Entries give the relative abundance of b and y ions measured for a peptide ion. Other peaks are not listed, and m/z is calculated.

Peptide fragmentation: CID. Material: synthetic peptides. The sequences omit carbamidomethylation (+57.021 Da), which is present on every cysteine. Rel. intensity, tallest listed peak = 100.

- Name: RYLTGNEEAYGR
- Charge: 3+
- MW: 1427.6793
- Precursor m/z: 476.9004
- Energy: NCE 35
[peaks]
#1 m=175.119 i=2 "y1"
#2 m=198.106 i=1 "y3^2+"
#3 m=217.132 i=1 "b3^2+"
#4 m=232.140 i=21 "y2"
#5 m=233.624 i=5 "y4^2+"
#6 m=296.166 i=3 "b5^2+"
#7 m=298.145 i=7 "y5^2+"
#8 m=320.172 i=2 "b2"
#9 m=353.188 i=12 "b6^2+"
#10 m=362.667 i=11 "y6^2+"
#11 m=395.204 i=75 "y3"
#12 m=417.709 i=77 "b7^2+"
#13 m=419.688 i=9 "y7^2+"
#14 m=433.256 i=22 "b3"
#15 m=448.199 i=5 "y8^2+"
#16 m=466.241 i=100 "y4"
#17 m=482.230 i=10 "b8^2+"
#18 m=498.723 i=3 "y9^2+"
#19 m=517.749 i=52 "b9^2+"
#20 m=534.303 i=17 "b4"
#21 m=591.325 i=15 "b5"
#22 m=595.283 i=50 "y5"
#23 m=599.280 i=22 "b10^2+"
#24 m=627.791 i=2 "b11^2+"
#25 m=636.796 i=1 "y11^2+"
#26 m=705.368 i=17 "b6"
#27 m=724.326 i=6 "y6"
#28 m=834.410 i=13 "b7"
#29 m=838.369 i=1 "y7"
#30 m=895.390 i=1 "y8"
#31 m=963.453 i=2 "b8"
#32 m=1034.490 i=1 "b9"

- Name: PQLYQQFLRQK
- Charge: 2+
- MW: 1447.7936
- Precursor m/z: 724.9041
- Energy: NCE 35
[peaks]
#1 m=226.119 i=50 "b2"
#2 m=275.171 i=7 "y2"
#3 m=339.203 i=59 "b3"
#4 m=410.245 i=1 "y6^2+"
#5 m=431.272 i=66 "y3"
#6 m=474.275 i=24 "y7^2+"
#7 m=502.266 i=29 "b4"
#8 m=544.357 i=44 "y4"
#9 m=555.806 i=6 "y8^2+"
#10 m=587.822 i=52 "b9^2+"
#11 m=612.348 i=87 "y9^2+"
#12 m=630.325 i=25 "b5"
#13 m=651.851 i=72 "b10^2+"
#14 m=676.378 i=62 "y10^2+"
#15 m=691.425 i=58 "y5"
#16 m=758.383 i=21 "b6"
#17 m=819.484 i=75 "y6"
#18 m=905.452 i=15 "b7"
#19 m=947.542 i=93 "y7"
#20 m=1018.536 i=27 "b8"
#21 m=1110.605 i=100 "y8"
#22 m=1174.637 i=70 "b9"
#23 m=1223.690 i=100 "y9"
#24 m=1302.695 i=10 "b10"
#25 m=1351.748 i=5 "y10"

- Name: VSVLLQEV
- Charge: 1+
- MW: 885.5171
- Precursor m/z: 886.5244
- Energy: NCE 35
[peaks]
#1 m=286.176 i=1 "b3"
#2 m=375.187 i=12 "y3"
#3 m=399.260 i=6 "b4"
#4 m=488.271 i=13 "y4"
#5 m=512.344 i=20 "b5"
#6 m=601.356 i=17 "y5"
#7 m=640.403 i=63 "b6"
#8 m=700.424 i=9 "y6"
#9 m=769.445 i=100 "b7"
#10 m=787.456 i=5 "y7"